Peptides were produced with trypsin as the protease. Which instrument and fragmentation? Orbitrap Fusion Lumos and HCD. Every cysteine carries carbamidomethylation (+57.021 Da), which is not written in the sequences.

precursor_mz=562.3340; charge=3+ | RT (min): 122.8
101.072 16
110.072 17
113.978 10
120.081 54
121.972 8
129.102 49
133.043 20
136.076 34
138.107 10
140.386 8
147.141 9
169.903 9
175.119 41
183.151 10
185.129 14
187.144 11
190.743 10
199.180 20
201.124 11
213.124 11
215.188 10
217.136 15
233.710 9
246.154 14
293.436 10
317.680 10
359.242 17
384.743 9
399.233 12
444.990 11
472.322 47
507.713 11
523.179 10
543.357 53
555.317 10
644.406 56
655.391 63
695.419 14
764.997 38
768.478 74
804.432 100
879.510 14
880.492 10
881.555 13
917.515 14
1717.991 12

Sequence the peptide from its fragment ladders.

Neutral mass 1683.980 Da (precursor m/z 562.3340, 3+).

The y series goes from the C-terminus, and its starting value is water plus a proton (19.018):
y1 175.119: +156.101 = R
y2 246.154: +71.035 = A
y3 359.242: +113.088 = L/I
y4 472.322: +113.080 = L/I
y5 543.357: +71.035 = A
y6 644.406: +101.049 = T
y7 804.432: +160.026 = C(+57.02)
y8 917.515: +113.083 = L/I
From the last y ion to the intact peptide (MH+): 767.47 = a gap that this step does not resolve

The b-ion series, read from the N-terminus, with a start of 1.007 (one proton):
b 655.391: +654.384 = a gap that this step does not resolve
b 768.478: +113.087 = L/I
b 881.555: +113.077 = L/I

Reading, N- to C-terminus: <654.384>LLCTALLAR (unresolved stretches are given as masses). Leu and Ile weigh the same, so both are written L.

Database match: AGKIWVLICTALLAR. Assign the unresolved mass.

The gap of 654.384 is AGKIWV, calculated 654.385.
Its calculated mass is 1683.986 Da, and the precursor gives 1683.980.

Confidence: very high, 99%
Peak assignments:
m/z 101.072: a(2)
m/z 120.081: b(3)-H2O++
m/z 133.043: immonium C(cam)
m/z 175.119: y(1)
m/z 185.129: internal-AL
m/z 246.154: y(2)
m/z 359.242: y(3)
m/z 384.743: b(7)++
m/z 472.322: y(4)
m/z 543.357: y(5)
m/z 644.406: y(6)
m/z 655.391: b(6)
m/z 768.478: b(7)
m/z 804.432: y(7)
m/z 881.555: b(8)
m/z 917.515: y(8)